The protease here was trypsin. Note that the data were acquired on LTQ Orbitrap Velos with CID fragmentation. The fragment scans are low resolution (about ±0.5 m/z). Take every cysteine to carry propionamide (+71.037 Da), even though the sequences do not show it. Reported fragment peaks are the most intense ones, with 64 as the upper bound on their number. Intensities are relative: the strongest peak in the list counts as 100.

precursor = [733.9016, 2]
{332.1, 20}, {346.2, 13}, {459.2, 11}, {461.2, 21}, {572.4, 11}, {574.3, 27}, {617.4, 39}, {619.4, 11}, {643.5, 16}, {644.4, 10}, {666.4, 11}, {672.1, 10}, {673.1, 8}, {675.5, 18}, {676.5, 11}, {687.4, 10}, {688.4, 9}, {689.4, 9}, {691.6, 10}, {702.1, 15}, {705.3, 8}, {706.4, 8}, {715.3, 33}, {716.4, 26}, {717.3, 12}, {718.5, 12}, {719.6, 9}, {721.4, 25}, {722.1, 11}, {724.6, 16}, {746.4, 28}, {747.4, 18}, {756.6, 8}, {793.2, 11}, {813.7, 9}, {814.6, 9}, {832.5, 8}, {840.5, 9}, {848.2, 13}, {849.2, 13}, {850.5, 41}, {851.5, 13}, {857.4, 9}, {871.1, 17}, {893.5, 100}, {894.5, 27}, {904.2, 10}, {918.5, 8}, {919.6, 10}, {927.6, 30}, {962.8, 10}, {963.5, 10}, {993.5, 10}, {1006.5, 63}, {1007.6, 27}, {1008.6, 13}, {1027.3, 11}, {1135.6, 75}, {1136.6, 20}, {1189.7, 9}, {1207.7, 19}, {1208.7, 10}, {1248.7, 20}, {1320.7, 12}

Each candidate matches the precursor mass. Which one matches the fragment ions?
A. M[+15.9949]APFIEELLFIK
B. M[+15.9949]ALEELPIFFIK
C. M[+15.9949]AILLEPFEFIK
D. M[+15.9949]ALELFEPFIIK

D fits best. Number of matched b and y ions: 4 for A, 7 for B, 6 for C and 13 for D.

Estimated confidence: confident, 99%
Ion assignments: 893.5 is y_7, 1135.6 is y_9, 1006.5 is y_8, 850.5 is b_7, 617.4 is y_5, 746.4 is y_6, 574.3 is b_5, 894.5 is y_7 13C, 1007.6 is y_8 13C, 721.4 is b_6, 461.2 is b_4, 1136.6 is y_9 13C, 1248.7 is y_10, 332.1 is b_3, 1207.7 is b_10, 851.5 is b_7 13C, 1320.7 is b_11, 1208.7 is b_10 13C, 1189.7 is b_10-H2O, 832.5 is b_7-H2O